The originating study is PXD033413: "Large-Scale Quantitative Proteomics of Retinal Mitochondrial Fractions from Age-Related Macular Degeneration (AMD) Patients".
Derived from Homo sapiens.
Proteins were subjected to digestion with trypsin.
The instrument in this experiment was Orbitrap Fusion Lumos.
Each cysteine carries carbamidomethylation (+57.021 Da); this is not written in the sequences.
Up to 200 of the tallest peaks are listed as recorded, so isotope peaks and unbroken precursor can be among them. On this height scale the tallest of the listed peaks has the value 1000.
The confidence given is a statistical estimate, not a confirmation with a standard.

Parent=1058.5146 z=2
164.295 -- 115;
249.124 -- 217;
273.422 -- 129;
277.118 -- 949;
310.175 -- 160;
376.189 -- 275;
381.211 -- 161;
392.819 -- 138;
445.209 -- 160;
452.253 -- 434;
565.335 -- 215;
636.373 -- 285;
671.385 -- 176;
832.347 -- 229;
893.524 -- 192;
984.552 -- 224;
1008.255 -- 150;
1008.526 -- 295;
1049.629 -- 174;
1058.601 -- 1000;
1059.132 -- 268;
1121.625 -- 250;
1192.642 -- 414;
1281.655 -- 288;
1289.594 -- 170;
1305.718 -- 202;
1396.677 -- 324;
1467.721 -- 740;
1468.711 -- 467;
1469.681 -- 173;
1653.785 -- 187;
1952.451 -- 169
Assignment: FEVSSVADCLDSAVALAAYK
Estimated probability: 0.99
Other candidates: nothing close
Monoisotopic mass: 2115.0194 Da
Bonds covered: 14 of 19
Protein: Peroxisomal acyl-coenzyme A oxidase 3 (ACOX3, O15254)
Position in protein: 500-519
Protein's organism: Homo sapiens
Neutral mass: 2115.015 Da
Residues whose order the peaks leave open: F1-E2, S5-V6, S12-V14, Y19-K20
Matched peaks: a2 = 249.12 | b2 = 277.12 | y2 = 310.18 | b3 = 376.19 | y3 = 381.21 | b4-H2O = 445.21 | y4 = 452.25 | y5 = 565.34 | y6 = 636.37 | y9 = 893.52 | y10 = 1008.53 | y11 = 1121.63 | y12 = 1281.66 | y13 = 1396.68 | y14 = 1467.72 | y16 = 1653.79